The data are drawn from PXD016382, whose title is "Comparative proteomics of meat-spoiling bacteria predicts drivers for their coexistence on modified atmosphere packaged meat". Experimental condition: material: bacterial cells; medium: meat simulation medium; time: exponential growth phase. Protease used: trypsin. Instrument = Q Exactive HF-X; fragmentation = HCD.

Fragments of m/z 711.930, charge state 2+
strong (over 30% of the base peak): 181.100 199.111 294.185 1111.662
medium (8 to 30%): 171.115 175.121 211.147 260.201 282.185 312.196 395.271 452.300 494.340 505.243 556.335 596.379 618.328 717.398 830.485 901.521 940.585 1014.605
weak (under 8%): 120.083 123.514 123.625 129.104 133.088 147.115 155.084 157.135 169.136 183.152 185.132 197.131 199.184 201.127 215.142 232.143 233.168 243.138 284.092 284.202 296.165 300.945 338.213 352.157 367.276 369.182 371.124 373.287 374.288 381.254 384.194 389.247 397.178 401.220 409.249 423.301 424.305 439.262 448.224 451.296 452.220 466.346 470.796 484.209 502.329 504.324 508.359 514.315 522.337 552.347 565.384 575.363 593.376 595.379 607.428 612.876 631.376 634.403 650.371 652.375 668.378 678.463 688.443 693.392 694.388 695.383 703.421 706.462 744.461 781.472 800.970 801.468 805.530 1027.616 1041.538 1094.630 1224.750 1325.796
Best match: PTLPLALVIGSEGR (0.99)
Modifications: none
Intensity explained: 68%
Bonds covered: 12 of 13
Protein's organism: Brochothrix thermosphacta
Neutral mass: 1421.845 Da
Termini: one end was not made by the enzyme
Order taken from the database: S11-E12
Marked peaks:
- internal LA-CO, 157.135
- a2, 171.115
- y1, 175.121
- b2-H2O, 181.100
- internal LP-CO, 183.152
- internal LA, 185.132
- internal TL-H2O, 197.131
- b2, 199.111
- internal LP, 211.147
- internal TL, 215.142
- y2, 232.143
- internal PLA, 282.185
- a3, 284.202
- b3-H2O, 294.185
- b3, 312.196
- a4, 381.254
- internal LPLA, 395.271
- b4, 409.249
- y4, 448.224
- a5, 494.340
- b5-H2O, 504.324
- y5, 505.243
- b5, 522.337
- y11 2+, 556.335
- b6-H2O, 575.363
- b6, 593.376
- internal PLALVI, 607.428
- y12 2+, 612.876
- y6, 618.328
- a7, 678.463
- b7-H2O, 688.443
- precursor-NH3 2+, 703.421
- b7, 706.462
- y7, 717.398
- b8, 805.530
- y8, 830.485
- y9, 901.521
- y10, 1014.605
- y11-NH3, 1094.630
- y11, 1111.662
- y12, 1224.750
- y13, 1325.796